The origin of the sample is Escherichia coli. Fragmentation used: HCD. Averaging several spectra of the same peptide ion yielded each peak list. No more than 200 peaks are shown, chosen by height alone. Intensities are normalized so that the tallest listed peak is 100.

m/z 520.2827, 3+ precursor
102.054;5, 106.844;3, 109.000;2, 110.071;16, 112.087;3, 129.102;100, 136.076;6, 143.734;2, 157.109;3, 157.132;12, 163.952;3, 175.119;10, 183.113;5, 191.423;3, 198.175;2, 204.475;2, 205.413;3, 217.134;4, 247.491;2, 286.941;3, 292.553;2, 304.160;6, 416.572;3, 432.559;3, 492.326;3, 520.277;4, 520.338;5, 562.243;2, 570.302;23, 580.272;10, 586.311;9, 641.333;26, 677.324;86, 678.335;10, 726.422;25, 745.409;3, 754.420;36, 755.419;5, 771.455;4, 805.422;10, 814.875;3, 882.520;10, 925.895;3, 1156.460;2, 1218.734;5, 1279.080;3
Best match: RAAVGDALKPFEER - almost certain, 99%
Modifications: none
Theoretical neutral mass: 1557.8263 Da
Protein: Type I restriction enzyme EcoKI endonuclease subunit (hsdR, P08956)
Protein positions: 1079-1092
Stretches of unproven order: R1-D6, F11-E12
Marked peaks: 102.054 (imm. E), 112.087 (imm. R-NH3), 157.109 (y1-H2O), 175.119 (y1), 304.160 (y2), 520.277 (p³⁺), 570.302 (b6), 580.272 (y4), 641.333 (b7), 677.324 (y5), 678.335 (y5 M+1), 726.422 (a8), 754.420 (b8), 755.419 (b8 M+1), 805.422 (y6), 882.520 (b9)